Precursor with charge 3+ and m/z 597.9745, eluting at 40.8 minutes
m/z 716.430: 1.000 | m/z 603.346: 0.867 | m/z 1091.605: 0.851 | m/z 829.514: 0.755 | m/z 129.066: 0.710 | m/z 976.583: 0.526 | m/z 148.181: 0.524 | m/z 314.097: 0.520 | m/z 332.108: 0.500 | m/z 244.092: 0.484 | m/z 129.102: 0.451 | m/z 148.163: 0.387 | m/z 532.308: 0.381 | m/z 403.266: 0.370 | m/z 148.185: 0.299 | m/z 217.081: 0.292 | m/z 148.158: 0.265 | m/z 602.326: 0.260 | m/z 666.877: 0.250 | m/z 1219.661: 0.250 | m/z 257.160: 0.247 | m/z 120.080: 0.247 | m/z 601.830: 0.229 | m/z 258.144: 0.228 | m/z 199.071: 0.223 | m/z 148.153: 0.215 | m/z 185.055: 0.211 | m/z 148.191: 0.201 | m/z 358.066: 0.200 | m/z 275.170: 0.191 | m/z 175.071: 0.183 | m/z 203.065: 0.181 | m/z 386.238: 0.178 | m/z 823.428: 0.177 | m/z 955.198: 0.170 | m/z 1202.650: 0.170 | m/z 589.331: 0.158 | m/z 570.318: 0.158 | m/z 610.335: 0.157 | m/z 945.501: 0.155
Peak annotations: y2 = 275.170 | y3 = 403.266 | y4 = 532.308 | y5 = 603.346 | y6 = 716.430 | y7 = 829.514 | y8 = 976.583 | y9 = 1091.605 | y10 = 1219.661 | y10 2+ = 610.335 | y11 2+ = 666.877 | b2 = 129.066 | b3 = 244.092 | y1-H2O = 129.102 | y2-H2O = 257.160 | y2-NH3 = 258.144 | y3-NH3 = 386.238 | y10-NH3 = 1202.650 | y10-NH3 2+ = 601.830 | y14-H2O 2+ = 823.428 | internal-DS-CO = 175.071 | internal-DS-H2O = 185.055 | internal-SE-H2O = 199.071 | internal-DS = 203.065 | internal-SE = 217.081 | internal-DSE-H2O = 314.097 | internal-DSE = 332.108 | imm(F) = 120.080 | y10-NH3 2+ isotope = 602.326
Peptide candidates:
- GADSELQDFLLAEKQK 99%
Mods: none
Precursor mass error: -1.9 ppm
Observed mass: 1790.902 Da
Order taken from the database: G1-A2, S4-E5, Q15-K16

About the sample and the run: The digest was prepared with trypsin. Acquired on Orbitrap Fusion.